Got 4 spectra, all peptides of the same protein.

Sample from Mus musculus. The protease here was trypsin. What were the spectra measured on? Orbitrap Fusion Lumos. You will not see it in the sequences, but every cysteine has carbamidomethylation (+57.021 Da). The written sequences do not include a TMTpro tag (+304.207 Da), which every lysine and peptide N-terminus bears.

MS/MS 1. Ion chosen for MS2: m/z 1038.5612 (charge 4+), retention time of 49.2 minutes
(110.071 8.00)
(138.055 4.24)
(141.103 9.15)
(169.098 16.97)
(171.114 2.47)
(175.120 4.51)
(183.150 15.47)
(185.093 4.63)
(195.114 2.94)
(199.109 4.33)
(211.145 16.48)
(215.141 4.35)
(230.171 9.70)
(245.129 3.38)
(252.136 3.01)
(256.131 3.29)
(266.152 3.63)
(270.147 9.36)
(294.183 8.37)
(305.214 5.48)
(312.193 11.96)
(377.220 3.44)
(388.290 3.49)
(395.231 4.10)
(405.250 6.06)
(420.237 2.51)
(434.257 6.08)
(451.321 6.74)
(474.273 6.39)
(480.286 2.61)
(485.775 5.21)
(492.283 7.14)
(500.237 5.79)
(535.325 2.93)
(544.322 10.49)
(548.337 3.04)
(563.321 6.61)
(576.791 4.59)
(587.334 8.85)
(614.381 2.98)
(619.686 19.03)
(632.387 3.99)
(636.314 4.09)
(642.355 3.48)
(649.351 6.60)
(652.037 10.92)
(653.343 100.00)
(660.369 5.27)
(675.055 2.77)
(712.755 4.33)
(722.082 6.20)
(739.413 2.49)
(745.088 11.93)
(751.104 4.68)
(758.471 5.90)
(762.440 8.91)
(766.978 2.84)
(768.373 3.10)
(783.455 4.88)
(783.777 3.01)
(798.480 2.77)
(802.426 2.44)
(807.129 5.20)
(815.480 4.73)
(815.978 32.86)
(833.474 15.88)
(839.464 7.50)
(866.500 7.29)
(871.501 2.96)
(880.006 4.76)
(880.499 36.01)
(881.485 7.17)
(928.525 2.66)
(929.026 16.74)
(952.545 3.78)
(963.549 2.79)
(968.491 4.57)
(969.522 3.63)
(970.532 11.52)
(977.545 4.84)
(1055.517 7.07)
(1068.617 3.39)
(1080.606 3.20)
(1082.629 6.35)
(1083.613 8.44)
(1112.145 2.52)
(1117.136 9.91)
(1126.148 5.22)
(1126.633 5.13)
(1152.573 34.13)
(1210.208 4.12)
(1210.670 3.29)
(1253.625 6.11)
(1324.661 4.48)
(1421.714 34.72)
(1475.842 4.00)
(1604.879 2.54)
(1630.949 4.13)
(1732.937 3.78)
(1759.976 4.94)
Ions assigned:
175.12: y1+ +R
653.34: y5+
768.37: y6+ +D
968.49: y8+ +SL
1055.52: y9+ +S
1152.57: y10+ +P
576.79: y10++
1253.63: y11+ +T
1324.66: y12+ +A
1421.71: y13+ +P
434.26: b1+ +E
649.35: b3+ +SQ
762.44: b4+ +L
833.47: b5+ +A
970.53: b6+ +H
485.78: b6++
1083.61: b7+ +I
758.47: b8++ +K
1630.95: b9+ +D
815.98: b9++
544.32: b9+++
1759.98: b10+ +E
880.50: b10++
587.33: b10+++
929.03: b11++ +P
619.69: b11+++
977.55: b12++ +P
652.04: b12+++
1082.63: b14++ +PL
722.08: b14+++
1126.15: b15++ +S
751.10: b15+++
783.46: b16+++ +P
807.13: b17+++ +A
839.46: b18+++ +P
245.13: y2-NH3+
636.31: y5-NH3+
871.50: b10-H2O++
1117.14: b15-H2O++
141.10: PA-CO internal
169.10: PA internal
171.11: TP-CO internal
183.15: PL-CO internal
185.09: SP internal
195.11: PP internal
199.11: TP internal
211.15: PL internal
215.14: LT internal
252.14: TPA-H2O internal
256.13: SPA internal
266.15: PAP internal
270.15: TPA internal
294.18: PLT-H2O internal
312.19: PLT internal
395.23: PPLS internal
405.25: PPPL internal
480.29: PAPLT internal
492.28: PPPLS internal
500.24: PSSLD internal
548.34: KD internal
563.32: PPLSPA internal
798.48: HIKD internal
110.07: H immonium
305.21: tag ion
Hits: {"ESQLAHIKDEPPPLSPAPLTPATPSSLDPFFSR": "highly likely, 90%"}

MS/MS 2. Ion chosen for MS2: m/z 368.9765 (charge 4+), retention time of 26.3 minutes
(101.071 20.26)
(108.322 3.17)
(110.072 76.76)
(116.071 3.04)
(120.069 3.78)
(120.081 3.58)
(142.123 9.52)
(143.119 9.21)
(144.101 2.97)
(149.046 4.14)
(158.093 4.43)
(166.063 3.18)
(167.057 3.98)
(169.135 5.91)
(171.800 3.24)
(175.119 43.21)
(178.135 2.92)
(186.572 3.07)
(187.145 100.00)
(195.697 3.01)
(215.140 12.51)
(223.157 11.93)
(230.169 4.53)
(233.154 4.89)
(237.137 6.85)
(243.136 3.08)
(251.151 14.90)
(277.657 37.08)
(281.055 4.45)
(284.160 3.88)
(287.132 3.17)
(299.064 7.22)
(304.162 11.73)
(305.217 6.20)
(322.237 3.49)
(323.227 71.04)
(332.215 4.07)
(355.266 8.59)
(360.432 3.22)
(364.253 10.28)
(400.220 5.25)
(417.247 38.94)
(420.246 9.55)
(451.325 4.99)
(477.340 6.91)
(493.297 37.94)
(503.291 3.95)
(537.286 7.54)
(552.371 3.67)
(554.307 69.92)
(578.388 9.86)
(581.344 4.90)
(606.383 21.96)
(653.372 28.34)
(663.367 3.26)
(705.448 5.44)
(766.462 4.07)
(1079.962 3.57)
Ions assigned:
175.12: y1+ +R
304.16: y2+ +E
417.25: y3+ +L
554.31: y4+ +H
277.66: y4++
653.37: y5+ +V
766.46: y6+ +I
158.09: y1-NH3+
287.13: y2-NH3+
400.22: y3-NH3+
187.15: LT-CO internal
215.14: LT internal
223.16: HL-CO internal
237.14: VH internal
243.14: LE internal
251.15: HL internal
110.07: H immonium
305.22: tag ion
Hits: {"TLTSIVHLER": "almost certain, 98%"}

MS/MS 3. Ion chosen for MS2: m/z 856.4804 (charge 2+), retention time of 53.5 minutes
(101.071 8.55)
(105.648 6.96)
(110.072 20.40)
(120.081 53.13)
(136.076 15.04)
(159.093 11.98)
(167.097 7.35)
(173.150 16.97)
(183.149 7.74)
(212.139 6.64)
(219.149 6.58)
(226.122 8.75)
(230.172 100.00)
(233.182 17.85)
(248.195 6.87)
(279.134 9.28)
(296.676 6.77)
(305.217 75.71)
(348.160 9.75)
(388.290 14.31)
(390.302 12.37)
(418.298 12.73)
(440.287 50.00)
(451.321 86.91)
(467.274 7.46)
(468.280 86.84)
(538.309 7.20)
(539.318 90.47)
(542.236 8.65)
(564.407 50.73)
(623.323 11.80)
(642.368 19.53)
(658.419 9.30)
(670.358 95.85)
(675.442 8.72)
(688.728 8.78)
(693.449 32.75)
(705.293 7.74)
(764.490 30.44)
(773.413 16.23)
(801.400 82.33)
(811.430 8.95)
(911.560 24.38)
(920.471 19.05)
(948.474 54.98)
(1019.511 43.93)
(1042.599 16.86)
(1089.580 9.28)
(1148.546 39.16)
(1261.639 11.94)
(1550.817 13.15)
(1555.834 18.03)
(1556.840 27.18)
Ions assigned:
451.32: y1+ +K
564.41: y2+ +L
693.45: y3+ +E
764.49: y4+ +A
911.56: y5+ +F
1042.60: y6+ +M
468.28: b1+ +Y
539.32: b2+ +A
670.36: b3+ +M
801.40: b4+ +M
948.47: b5+ +F
1019.51: b6+ +A
1148.55: b7+ +E
1261.64: b8+ +L
675.44: y3-H2O+
440.29: a1+
642.37: a3+
920.47: a5+
348.16: FAE internal
120.08: F immonium
136.08: Y immonium
305.22: tag ion
Hits: {"YAMMFAELK": "almost certain, 99%"}

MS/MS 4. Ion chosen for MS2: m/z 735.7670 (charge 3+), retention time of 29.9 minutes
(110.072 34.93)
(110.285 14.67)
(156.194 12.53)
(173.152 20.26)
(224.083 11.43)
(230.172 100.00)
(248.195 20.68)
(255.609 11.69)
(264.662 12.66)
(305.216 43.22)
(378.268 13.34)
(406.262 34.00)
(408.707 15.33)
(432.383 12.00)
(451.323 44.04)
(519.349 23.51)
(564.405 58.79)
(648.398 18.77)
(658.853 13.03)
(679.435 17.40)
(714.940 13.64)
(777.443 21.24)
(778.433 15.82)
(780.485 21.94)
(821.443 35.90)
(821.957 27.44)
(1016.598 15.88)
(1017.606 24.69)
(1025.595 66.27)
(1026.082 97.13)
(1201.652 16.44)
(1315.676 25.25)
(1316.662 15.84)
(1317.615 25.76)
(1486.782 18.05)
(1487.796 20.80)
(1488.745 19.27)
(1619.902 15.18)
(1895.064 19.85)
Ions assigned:
451.32: y1+ +K
564.41: y2+ +I
679.44: y3+ +D
780.49: y4+ +T
714.94: y7++ +SKE
406.26: b1+ +T
519.35: b2+ +L
648.40: b3+ +E
777.44: b4+ +E
821.44: b9++
378.27: a1+
778.43: EESK internal
305.22: tag ion
Hits: {"TLEESKETDIK": "almost certain, 99%"}

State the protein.
E3 ubiquitin-protein ligase HUWE1 (Huwe1, Q7TMY8).